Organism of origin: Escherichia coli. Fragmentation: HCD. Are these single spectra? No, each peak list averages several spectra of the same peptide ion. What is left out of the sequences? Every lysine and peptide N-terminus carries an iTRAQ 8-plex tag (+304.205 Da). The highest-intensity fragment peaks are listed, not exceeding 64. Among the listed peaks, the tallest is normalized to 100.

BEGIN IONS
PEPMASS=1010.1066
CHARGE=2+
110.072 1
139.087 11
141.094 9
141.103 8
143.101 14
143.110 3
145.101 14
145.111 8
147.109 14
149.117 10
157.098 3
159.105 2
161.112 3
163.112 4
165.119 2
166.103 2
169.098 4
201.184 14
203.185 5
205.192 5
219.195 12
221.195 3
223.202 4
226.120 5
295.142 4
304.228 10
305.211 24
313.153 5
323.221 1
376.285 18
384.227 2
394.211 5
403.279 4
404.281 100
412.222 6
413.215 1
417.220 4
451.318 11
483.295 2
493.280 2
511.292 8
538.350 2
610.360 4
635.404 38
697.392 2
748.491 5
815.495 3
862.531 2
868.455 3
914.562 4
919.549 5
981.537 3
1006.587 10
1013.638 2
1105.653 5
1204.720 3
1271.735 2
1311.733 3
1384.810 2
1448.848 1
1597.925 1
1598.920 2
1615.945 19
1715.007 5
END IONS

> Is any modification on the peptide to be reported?
Modifications to report: none.

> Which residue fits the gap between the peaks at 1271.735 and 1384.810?
The gap comes to 113.075. The residue that fits is leucine or isoleucine (L/I), residue mass 113.084.

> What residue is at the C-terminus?
K, that is, lysine.

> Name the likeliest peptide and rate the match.
VPAGSVVVSGNLPSK
How sure: 0.99
Alternatives: none found

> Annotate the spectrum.
451.318,y1
538.350,y2
635.404,y3
748.491,y4
862.531,y5
919.549,y6
1006.587,y7
1105.653,y8
1204.720,y9
1615.945,y14
404.281,b1
815.495,b6
914.562,b7
1013.638,b8
1271.735,b11
1384.810,b12
1597.925,y14-H2O
1598.920,y14-NH3
376.285,a1
141.103,int(PA-CO)
169.098,int(PA)
226.120,int(PAG)
313.153,int(PAGS)
412.222,int(NLPS)
511.292,int(PAGSVV)
305.211,intact tag

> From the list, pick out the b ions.
b1, b6, b7, b8, b11 and b12.